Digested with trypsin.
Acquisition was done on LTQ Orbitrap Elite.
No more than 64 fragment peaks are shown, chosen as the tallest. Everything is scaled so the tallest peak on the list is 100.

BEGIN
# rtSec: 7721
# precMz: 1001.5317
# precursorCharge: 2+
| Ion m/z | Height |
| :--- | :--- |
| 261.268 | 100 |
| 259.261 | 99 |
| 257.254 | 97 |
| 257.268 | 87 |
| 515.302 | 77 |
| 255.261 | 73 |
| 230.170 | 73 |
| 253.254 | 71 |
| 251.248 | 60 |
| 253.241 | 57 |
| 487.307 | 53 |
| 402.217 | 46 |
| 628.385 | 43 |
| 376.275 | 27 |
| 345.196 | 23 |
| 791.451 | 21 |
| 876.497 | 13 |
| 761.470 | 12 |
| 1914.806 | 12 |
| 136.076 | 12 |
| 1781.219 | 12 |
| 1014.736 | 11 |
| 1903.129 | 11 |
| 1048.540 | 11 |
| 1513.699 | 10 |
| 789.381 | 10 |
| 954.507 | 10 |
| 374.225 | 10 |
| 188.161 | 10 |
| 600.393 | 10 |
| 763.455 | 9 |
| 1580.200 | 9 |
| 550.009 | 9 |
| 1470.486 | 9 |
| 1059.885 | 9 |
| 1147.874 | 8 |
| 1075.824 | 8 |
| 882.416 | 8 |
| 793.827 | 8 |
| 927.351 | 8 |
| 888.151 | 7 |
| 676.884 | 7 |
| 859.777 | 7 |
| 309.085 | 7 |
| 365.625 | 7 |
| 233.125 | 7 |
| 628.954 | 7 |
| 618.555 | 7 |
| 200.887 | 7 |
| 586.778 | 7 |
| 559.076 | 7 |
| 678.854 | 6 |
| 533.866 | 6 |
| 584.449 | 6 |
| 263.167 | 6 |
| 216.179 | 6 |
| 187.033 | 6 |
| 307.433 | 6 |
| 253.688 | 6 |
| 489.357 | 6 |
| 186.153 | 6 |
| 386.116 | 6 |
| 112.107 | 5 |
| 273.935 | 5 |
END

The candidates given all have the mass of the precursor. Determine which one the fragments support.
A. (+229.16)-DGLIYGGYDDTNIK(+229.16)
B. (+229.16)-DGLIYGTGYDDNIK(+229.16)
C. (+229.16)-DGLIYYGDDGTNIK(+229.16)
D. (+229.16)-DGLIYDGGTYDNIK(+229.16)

C; (+229.16)-DGLIYYGDDGTNIK(+229.16). Matching the b and y ions to the spectrum gives 8 for A, 8 for B, 12 for C and 8 for D.

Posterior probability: 99%
Peaks accounted for: Y immonium at 136.076, cleaved tag at 230.170, b1 at 345.196, a2 at 374.225, y1 at 376.275, b2 at 402.217, a3 at 487.307, y2 at 489.357, b3 at 515.302, a4 at 600.393, b4 at 628.385, y5 at 761.470, a5 at 763.455, b5 at 791.451, y6 at 876.497, b6 at 954.507, y8 at 1048.540, b12 at 1513.699